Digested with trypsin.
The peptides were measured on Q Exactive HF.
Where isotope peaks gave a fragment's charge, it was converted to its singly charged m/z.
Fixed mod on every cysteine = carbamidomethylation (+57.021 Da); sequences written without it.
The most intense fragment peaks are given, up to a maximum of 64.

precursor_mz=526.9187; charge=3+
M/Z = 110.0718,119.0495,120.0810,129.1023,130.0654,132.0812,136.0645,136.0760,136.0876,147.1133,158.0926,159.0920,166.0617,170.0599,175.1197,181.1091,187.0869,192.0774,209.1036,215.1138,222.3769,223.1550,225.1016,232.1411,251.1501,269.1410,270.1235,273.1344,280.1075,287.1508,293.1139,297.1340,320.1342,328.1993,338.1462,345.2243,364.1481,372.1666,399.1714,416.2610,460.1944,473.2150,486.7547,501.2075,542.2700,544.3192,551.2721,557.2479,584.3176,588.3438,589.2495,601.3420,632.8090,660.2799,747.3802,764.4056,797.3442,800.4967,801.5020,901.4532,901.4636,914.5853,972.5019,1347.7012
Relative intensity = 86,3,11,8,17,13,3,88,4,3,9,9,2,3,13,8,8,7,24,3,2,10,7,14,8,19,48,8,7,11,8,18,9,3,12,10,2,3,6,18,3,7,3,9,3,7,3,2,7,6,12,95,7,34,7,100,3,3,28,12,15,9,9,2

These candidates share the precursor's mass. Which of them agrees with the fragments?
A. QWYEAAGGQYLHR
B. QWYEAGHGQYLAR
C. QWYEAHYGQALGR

C fits best. Count the b and y ions that match: 6 for A, 6 for B and 12 for C.

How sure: 99%
Marked peaks: 110.0718 is Imm-H, 136.0760 is Imm-Y, 158.0926 is y1-NH3, 159.0920 is Imm-W, 175.1197 is y1, 181.1091 is internal AH-CO, 209.1036 is internal AH, 215.1138 is y2-NH3, 232.1411 is y2, 287.1508 is a2, 293.1139 is internal YE, 297.1340 is b2-H2O, 320.1342 is internal EAH-H2O, 328.1993 is y3-NH3, 338.1462 is internal EAH, 345.2243 is y3, 364.1481 is internal YEA, 372.1666 is internal AHY, 399.1714 is b6-H2O^2+, 416.2610 is y4, 460.1944 is b3-H2O, 486.7547 is y9^2+, 501.2075 is internal YEAH, 542.2700 is y10-H2O^2+, 544.3192 is y5, 551.2721 is y10^2+, 584.3176 is y6-NH3, 601.3420 is y6, 632.8090 is y11^2+, 660.2799 is b5-H2O, 747.3802 is y7-NH3, 764.4056 is y7, 797.3442 is b6-H2O, 901.4636 is y8, 972.5019 is y9